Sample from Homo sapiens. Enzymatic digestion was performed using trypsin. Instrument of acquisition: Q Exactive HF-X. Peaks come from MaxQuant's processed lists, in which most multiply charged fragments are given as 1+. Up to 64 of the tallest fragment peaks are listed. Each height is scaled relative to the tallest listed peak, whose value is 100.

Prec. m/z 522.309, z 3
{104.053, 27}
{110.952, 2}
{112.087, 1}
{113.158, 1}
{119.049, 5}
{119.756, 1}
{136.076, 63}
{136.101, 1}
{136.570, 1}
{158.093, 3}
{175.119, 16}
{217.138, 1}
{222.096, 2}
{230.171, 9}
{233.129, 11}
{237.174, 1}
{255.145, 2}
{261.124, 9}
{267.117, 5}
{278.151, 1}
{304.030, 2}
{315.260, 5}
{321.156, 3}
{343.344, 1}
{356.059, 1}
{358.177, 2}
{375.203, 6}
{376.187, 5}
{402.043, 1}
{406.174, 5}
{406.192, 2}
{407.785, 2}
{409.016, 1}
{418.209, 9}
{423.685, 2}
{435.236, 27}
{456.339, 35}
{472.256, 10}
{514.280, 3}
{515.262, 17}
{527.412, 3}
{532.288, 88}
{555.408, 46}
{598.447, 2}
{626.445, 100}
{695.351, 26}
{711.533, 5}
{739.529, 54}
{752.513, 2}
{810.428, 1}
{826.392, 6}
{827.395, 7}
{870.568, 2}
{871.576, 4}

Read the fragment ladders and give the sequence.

For the precursor at m/z 522.309 in charge state 3+, the neutral mass is 1563.905 Da.

y ladder, starting at 19.018 for water plus a proton, read from the C-terminus:
y1 175.119: +156.101 = R
y3 435.236: +260.117 = tentatively L/I + M(+15.99), or P + Y, order unknown
y4 532.288: +97.052 = P
y5 695.351: +163.063 = Y
y6 826.392: +131.041 = M
Delta mass, final y ion to intact peptide (MH+): 738.52 = residues left unassigned

We read the b series from the N-terminus, starting from a proton (1.007):
b2 456.339: +455.332 = possibly L/I + L/I, after taking off the terminal +229.16
b3 555.408: +99.069 = V
b4 626.445: +71.037 = A
b5 739.529: +113.084 = L/I
b6 870.568: +131.039 = M

Together the steps give [455.332]VALMYP[260.117]R, with each open stretch written as its mass. Read L as L or I.

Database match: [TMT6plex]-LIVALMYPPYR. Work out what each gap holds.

455.332 Da is [TMT6plex]-LI, whose residues add up to 455.331.
260.117 Da is PY, whose residues add up to 260.116.
Whole peptide: calculated 1563.905 Da, measured 1563.905.

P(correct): 0.99
Peak annotations: immonium M = 104.053 | immonium R-NH3 = 112.087 | immonium Y = 136.076 | y1-NH3 = 158.093 | y1 = 175.119 | intact tag = 230.171 | YP-CO internal = 233.129 | YP internal = 261.124 | a1 = 315.260 | y2-NH3 = 321.156 | YPP internal = 358.177 | y3-NH3 = 418.209 | y3 = 435.236 | b2 = 456.339 | y4-H2O = 514.280 | y4-NH3 = 515.262 | a3 = 527.412 | y4 = 532.288 | b3 = 555.408 | a4 = 598.447 | b4 = 626.445 | y5 = 695.351 | a5 = 711.533 | b5 = 739.529 | y6 = 826.392 | b6 = 870.568